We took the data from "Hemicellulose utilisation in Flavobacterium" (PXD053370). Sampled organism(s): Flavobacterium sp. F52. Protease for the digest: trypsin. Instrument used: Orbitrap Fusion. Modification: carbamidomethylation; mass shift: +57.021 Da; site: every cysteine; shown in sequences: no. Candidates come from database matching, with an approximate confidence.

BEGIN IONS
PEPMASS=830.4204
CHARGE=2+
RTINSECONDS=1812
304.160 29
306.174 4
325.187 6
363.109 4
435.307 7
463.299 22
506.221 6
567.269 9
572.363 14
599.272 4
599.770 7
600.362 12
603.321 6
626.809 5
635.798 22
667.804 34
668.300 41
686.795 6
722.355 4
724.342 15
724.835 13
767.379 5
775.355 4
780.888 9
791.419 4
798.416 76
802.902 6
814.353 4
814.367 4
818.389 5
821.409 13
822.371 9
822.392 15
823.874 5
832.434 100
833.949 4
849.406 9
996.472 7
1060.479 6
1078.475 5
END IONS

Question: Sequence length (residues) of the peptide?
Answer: Residues: 13.

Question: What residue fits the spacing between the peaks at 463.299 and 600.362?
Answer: The observed gap, 137.063, agrees with the residue mass of histidine (H), 137.059.

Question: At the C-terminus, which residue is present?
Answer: R, arginine.

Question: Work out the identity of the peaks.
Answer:
304.160,y2 +ER
506.221,y4 +SD
1060.479,y8
599.272,y9++ +H
667.804,y10++ +H
724.342,y11++ +I
780.888,y12++ +L
463.299,b4
600.362,b5 +H
849.406,y7-CH4SO
567.269,y9-CH4SO++
635.798,y10-CH4SO++
435.307,a4
572.363,a5
798.416,p-CH4SO++
821.409,p-H2O++
668.300,y10++ 13C

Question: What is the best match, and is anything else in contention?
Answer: VLIHHFM[Oxidation]LFSDER, firm

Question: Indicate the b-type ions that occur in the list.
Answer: b4 and b5.